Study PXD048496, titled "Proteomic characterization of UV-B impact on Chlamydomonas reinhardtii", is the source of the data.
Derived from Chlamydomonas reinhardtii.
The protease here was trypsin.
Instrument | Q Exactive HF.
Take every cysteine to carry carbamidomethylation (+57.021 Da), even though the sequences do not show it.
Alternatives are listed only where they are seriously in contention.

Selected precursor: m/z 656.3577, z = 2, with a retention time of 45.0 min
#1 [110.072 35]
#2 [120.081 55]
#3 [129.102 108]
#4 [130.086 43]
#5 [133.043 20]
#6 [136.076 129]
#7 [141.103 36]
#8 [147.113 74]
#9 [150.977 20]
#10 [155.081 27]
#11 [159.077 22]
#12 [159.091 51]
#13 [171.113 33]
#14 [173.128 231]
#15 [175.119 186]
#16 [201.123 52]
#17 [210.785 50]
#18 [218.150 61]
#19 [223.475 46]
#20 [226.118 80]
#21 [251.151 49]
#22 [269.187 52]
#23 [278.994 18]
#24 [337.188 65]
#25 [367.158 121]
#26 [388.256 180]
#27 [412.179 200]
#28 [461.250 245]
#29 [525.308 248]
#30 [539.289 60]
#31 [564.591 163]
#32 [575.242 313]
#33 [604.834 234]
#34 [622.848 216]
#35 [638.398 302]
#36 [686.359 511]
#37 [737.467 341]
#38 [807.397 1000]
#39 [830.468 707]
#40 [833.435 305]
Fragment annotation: 147.113 is y_1 +K, 218.150 is y_2 +A, 388.256 is y_4 +GL, 525.308 is y_5 +H, 638.398 is y_6 +I, 737.467 is y_7 +V, 412.179 is b_4, 575.242 is b_5 +Y, 129.102 is y_1-H2O, 130.086 is y_1-NH3, 201.123 is y_2-NH3, 110.072 is immonium H, 136.076 is immonium Y
Call: (pyro)-QSVNYVIHGLAK, probability 99%
Chemical formula: C60H94N16O17 | Intensity explained: 31% | Backbone bonds with an ion: 7 of 11 | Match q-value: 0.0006 | From protein: ENTH domain-containing protein (CHLRE_09g393136v5, A0A2K3DEC1) | Location: 73-84 | Protein's organism: Chlamydomonas reinhardtii | Precursor neutral mass: 1310.701 Da | Residues whose order the peaks leave open: Q1-N4, G9-L10